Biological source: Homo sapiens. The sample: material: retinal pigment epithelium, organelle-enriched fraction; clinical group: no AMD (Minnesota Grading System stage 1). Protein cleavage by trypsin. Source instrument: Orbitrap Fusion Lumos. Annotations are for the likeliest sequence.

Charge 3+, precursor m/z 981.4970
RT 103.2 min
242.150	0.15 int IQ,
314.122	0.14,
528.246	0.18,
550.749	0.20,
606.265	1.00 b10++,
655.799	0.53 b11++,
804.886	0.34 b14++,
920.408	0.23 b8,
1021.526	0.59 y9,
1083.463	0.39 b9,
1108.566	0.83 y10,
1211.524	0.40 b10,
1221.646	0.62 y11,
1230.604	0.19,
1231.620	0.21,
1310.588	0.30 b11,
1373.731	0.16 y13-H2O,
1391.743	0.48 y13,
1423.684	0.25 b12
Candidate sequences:
* DHLHQTGMYQVIQGIISPVNDTYGKK (confidence 0.90)
Modified residues: none
Elemental formula: C130H204N36O40S
Precursor error: -2.2 ppm
Explained intensity: 87%
Bonds covered: 10 of 25
Protein match: Nicotinamide/nicotinic acid mononucleotide adenylyltransferase 3 (NMNAT3, Q96T66)
Position in protein: 31-56
Organism: Homo sapiens